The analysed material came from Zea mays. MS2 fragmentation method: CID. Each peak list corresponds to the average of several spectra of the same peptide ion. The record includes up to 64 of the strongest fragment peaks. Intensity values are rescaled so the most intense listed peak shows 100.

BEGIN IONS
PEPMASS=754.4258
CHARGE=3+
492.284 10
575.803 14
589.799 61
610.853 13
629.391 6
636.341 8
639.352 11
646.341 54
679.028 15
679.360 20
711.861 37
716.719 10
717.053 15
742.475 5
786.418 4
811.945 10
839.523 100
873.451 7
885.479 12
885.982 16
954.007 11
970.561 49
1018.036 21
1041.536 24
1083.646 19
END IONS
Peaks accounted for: 629.39 -> y5, 742.48 -> y6, 839.52 -> y7, 970.56 -> y8, 1083.65 -> y9, 610.85 -> y10²⁺, 811.95 -> y14²⁺, 885.48 -> y15²⁺, 954.01 -> y16²⁺, 1018.04 -> y18²⁺, 679.03 -> y18³⁺, 716.72 -> y19³⁺, 492.28 -> b5, 639.35 -> b6, 786.42 -> b7, 873.45 -> b8, 1041.54 -> b10, 589.80 -> b11²⁺, 646.34 -> b12²⁺, 711.86 -> b13²⁺, 679.36 -> y18³⁺+i, 717.05 -> y19³⁺+i, 885.98 -> y15²⁺+i
Putative peptide: IIGAHFFSPAHIMPLLEIVR (prob. 99%)
Molecular formula: C108H169N27O24S
Explained intensity: 96%
Bonds covered: 13 of 19